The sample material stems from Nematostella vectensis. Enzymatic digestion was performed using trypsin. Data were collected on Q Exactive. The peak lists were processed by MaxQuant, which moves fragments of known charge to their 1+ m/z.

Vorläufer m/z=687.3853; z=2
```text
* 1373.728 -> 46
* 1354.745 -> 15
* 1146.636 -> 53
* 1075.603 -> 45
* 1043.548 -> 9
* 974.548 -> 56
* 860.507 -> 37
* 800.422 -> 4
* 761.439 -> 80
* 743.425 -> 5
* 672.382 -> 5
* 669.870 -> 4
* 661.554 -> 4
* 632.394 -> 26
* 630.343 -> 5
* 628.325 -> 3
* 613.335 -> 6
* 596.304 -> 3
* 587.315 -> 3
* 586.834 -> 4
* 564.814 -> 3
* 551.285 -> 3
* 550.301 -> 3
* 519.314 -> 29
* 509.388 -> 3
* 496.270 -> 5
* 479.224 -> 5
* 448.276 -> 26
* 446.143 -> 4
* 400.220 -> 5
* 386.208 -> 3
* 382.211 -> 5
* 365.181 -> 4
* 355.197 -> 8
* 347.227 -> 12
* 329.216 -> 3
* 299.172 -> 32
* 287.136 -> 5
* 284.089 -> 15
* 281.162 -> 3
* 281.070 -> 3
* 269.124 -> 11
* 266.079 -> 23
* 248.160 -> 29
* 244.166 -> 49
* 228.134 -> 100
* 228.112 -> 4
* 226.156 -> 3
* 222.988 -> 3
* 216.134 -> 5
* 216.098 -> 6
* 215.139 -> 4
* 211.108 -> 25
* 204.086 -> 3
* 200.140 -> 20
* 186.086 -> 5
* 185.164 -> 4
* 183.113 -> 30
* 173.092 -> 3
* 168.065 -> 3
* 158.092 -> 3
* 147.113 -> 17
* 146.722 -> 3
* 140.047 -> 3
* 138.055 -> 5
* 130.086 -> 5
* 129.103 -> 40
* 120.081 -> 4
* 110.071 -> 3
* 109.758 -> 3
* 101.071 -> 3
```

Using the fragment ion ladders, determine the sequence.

Converting the precursor at m/z 687.3853 (2+) to neutral mass gives 1372.756 Da.

Start at 19.018 (water plus a proton) and follow the y series from the C-terminus:
y1 147.113: +128.095 = K
y2 248.160: +101.047 = T
y3 347.227: +99.067 = V
y4 448.276: +101.049 = T
y5 519.314: +71.038 = A
y6 632.394: +113.080 = L/I
y7 761.439: +129.045 = E
y8 860.507: +99.068 = V
y9 974.548: +114.041 = N
y10 1075.603: +101.055 = T
y11 1146.636: +71.033 = A
Remainder from the last y ion to MH+: 227.13 = a gap that fits A + R, or L/I + N, or Q + V (order open)

b ions: N-terminus first, starting mass one proton (1.007):
b2 228.134: +227.127 = a gap that fits A + R, or L/I + N, or Q + V (order open)
b3 299.172: +71.038 = A
b4 400.220: +101.048 = T
b6 613.335: +213.115 = a gap that fits G + R, or N + V (order open)

Putting the steps together: [gap 227.127]ATNVELATVTK. This is not a full sequence. Mass does not tell L from I, so L stands for either.

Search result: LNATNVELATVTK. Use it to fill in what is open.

227.127: LN, 227.127 by calculation
Total: 1372.756 Da calculated, 1372.756 Da from the precursor.

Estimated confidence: almost certain
Peak assignments: 147.113 [y_1 +K] | 248.160 [y_2 +T] | 347.227 [y_3 +V] | 448.276 [y_4 +T] | 519.314 [y_5 +A] | 632.394 [y_6 +L] | 761.439 [y_7 +E] | 860.507 [y_8 +V] | 974.548 [y_9 +N] | 1075.603 [y_10 +T] | 1146.636 [y_11 +A] | 228.134 [b_2 +LN] | 299.172 [b_3 +A] | 400.220 [b_4 +T] | 613.335 [b_6 +NV] | 129.103 [y_1-H2O] | 130.086 [y_1-NH3] | 329.216 [y_3-H2O] | 743.425 [y_7-H2O] | 564.814 [y_11-H2O++] | 211.108 [b_2-NH3] | 281.162 [b_3-H2O] | 382.211 [b_4-H2O] | 596.304 [b_6-NH3] | 200.140 [a_2] | 158.092 [NA-CO internal] | 173.092 [AT internal] | 186.086 [NA internal] | 216.098 [TN internal] | 269.124 [NAT-H2O internal] | 287.136 [NAT internal]